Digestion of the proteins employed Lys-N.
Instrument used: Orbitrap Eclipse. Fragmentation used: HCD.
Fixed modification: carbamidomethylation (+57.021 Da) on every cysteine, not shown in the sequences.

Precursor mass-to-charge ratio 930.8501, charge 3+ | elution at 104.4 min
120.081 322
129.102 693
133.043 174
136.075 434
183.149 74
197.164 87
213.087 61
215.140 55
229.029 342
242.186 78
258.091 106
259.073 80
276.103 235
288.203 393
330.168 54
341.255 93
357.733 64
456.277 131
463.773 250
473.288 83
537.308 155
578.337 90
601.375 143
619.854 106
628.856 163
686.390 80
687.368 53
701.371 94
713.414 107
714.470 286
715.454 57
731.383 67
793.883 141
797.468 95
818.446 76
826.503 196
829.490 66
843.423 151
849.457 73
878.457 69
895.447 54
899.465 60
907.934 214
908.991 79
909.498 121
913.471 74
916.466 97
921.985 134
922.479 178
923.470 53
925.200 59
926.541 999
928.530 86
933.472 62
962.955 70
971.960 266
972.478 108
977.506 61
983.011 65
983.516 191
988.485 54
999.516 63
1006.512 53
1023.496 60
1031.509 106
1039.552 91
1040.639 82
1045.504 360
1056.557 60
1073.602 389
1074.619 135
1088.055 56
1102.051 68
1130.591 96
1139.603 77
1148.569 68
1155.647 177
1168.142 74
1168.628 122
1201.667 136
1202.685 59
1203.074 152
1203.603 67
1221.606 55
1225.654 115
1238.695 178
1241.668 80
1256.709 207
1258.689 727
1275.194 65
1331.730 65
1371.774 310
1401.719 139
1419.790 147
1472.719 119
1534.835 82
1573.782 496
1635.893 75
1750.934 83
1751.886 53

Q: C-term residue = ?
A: Alanine, written A.

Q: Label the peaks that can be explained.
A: 120.081 is imm. F, 136.075 is imm. Y, 213.087 is internal PD, 215.140 is internal LT, 242.186 is b_2, 330.168 is internal TLD, 341.255 is b_3, 357.733 is y_6++, 456.277 is b_4, 463.773 is y_8++, 473.288 is y_4, 537.308 is y_9++, 578.337 is b_11++, 601.375 is y_5, 619.854 is b_12-H2O++, 628.856 is b_12++, 686.390 is y_12++, 701.371 is b_13-H2O++, 713.414 is b_7, 714.470 is y_6, 818.446 is y_14++, 826.503 is b_8, 829.490 is y_7, 909.498 is y_8-NH3, 926.541 is y_8, 983.011 is y_17++, 1039.552 is y_18++, 1040.639 is b_10, 1073.602 is y_9, 1139.603 is y_20++, 1155.647 is b_11, 1168.142 is y_21++, 1201.667 is y_10, 1225.654 is y_22++, 1238.695 is b_12-H2O, 1241.668 is y_11-NH3, 1256.709 is b_12, 1258.689 is y_11, 1275.194 is y_23++, 1331.730 is y_24++, 1371.774 is y_12, 1419.790 is b_13, 1534.835 is y_13, 1635.893 is y_14, 1750.934 is y_15

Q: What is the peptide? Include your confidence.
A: KLVDGSLLTLDTYLGQFPDIKNRIA 0.99

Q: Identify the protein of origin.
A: Amphiphysin (AMPH, P49418), residues 112 to 136.

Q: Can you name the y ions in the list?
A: y4, y5, y6, y7, y8, y9, y10, y11, y12, y13, y14, y15, y17, y18, y20, y21, y22, y23 and y24.